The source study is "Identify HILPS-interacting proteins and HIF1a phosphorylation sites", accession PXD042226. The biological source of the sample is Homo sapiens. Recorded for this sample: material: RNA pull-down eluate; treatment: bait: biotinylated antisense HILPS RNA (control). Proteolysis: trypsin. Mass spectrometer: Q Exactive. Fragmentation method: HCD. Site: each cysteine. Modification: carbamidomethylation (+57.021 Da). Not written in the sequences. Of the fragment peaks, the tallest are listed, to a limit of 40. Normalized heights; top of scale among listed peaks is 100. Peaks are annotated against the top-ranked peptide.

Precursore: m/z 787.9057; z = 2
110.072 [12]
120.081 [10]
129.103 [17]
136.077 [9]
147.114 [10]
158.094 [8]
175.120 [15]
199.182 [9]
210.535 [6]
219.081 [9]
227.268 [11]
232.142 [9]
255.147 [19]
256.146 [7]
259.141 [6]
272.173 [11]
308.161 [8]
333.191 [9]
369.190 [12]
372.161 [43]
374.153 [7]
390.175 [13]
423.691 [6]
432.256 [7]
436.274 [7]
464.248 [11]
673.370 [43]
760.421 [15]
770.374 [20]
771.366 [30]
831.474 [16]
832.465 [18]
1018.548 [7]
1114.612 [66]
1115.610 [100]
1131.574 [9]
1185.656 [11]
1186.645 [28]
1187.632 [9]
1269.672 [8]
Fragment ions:
175.120	y1
232.142	y2
333.191	y3
432.256	y4
831.474	y8
1114.612	y10
1185.656	y11
390.175	b3
158.094	y1-NH3
372.161	b3-H2O
Suggested sequence: EIM(+15.99)APWAQTVVTGR, 0.99
Modifications: oxidation on M3 | Share of listed intensity explained: 29% | From protein: Acetyl-CoA carboxylase 2 (ACACB, O00763) | Location: 2073-2086 | Organism: Homo sapiens | Observed mass: 1573.797 Da | Residues the ladder does not order: E1-M3, P5-W6, A7-V10